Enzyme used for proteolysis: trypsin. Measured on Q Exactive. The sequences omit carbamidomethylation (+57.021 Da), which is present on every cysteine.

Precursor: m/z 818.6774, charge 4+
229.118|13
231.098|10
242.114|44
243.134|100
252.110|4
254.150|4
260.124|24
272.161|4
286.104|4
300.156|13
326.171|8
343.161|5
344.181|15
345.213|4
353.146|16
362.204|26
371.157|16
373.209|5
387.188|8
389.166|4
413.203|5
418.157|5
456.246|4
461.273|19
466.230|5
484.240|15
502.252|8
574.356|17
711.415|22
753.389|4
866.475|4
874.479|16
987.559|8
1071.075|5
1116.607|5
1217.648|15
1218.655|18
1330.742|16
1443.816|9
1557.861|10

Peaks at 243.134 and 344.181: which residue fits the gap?
The observed gap, 101.047, agrees with the residue mass of threonine (T), 101.048.

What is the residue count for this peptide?
It contains 29 residues.

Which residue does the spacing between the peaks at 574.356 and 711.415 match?
The observed gap, 137.059, agrees with the residue mass of histidine (H), 137.059.

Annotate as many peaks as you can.
- y3, 362.204
- y4, 461.273
- y5, 574.356
- y6, 711.415
- y7, 874.479
- y8, 987.559
- y9, 1116.607
- y10, 1217.648
- y11, 1330.742
- y12, 1443.816
- y13, 1557.861
- y18(2+), 1071.075
- b2, 243.134
- b3, 344.181
- b5, 502.252
- b3-H2O, 326.171
- b4-H2O, 413.203
- b5-H2O, 484.240
- int. LD, 229.118
- int. ET, 231.098
- int. TSA-H2O, 242.114
- int. HN, 252.110
- int. SAL-H2O, 254.150
- int. TSA, 260.124
- int. SAL, 272.161
- int. ALD, 300.156
- int. NVE, 343.161
- int. TSAL, 373.209
- int. SALD, 387.188
- int. ETSA, 389.166
- int. DSTN, 418.157
- y10 iso1, 1218.655

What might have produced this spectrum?
- IETSALDSTNVEVAFHNILTEIYHIVSQK 0.99

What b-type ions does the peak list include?
b2, b3 and b5.